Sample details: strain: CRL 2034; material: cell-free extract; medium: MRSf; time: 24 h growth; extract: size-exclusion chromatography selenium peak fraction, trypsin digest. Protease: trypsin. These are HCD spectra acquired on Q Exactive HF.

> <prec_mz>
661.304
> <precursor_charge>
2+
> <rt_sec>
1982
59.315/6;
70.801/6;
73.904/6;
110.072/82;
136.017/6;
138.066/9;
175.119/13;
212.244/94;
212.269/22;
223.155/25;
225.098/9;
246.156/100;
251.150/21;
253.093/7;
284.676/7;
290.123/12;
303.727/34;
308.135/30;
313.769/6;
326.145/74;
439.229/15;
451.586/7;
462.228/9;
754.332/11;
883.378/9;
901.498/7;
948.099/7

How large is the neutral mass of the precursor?
The neutral mass is 1320.593 Da, from (m/z − 1.00728) × 2.

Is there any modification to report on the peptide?
The answer is no.

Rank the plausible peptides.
{"TSHIEYETDAR": "very high"}

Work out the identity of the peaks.
imm. H = 110.072, y(1) = 175.119, internal HI-CO = 223.155, internal SH = 225.098, y(2) = 246.156, internal HI = 251.150, b(3)-H2O = 308.135, b(3) = 326.145, b(4) = 439.229, y(4) = 462.228, y(6) = 754.332, y(7) = 883.378